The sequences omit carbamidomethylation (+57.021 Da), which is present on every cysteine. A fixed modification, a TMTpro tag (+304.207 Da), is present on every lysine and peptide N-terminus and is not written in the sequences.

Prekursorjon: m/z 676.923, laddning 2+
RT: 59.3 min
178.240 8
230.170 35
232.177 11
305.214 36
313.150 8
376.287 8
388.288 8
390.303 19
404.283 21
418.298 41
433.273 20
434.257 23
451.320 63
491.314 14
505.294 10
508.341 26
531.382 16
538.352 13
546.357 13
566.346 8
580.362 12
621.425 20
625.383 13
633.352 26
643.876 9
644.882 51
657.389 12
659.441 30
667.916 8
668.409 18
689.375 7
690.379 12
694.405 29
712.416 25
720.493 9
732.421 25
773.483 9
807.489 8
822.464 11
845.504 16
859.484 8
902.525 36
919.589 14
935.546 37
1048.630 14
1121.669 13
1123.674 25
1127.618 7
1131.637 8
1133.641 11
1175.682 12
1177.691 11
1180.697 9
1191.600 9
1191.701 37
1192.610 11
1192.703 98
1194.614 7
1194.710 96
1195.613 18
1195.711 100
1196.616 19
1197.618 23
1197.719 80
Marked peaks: 451.320: y1, 902.525: b6, 305.214: tag ion, 508.341: y2, 633.352: b3, 732.421: b4, 434.257: b1, 621.425: y3, 668.409: prec-NH3²⁺, 845.504: b5, 919.589: y6, 491.314: y2-NH3, 505.294: b2, 720.493: y4, 667.916: prec-H2O²⁺
Candidate peptides:
* EAQVLGK: almost certain
Mods: only the fixed ones | Calculated mass: 1351.8320 Da | Share of listed intensity explained: 24% | Backbone bonds with an ion: 6 of 6 | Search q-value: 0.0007 | Species: Homo sapiens | Precursor neutral mass: 1351.831 Da | Order not shown by the fragments: none

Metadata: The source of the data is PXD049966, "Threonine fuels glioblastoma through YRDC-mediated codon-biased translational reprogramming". Species sampled: Homo sapiens. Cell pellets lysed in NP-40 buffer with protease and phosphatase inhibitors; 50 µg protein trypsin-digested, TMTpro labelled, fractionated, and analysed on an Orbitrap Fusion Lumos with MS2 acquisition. Protease for the digest: trypsin. Spectra from Orbitrap Fusion Lumos, fragmentation method HCD.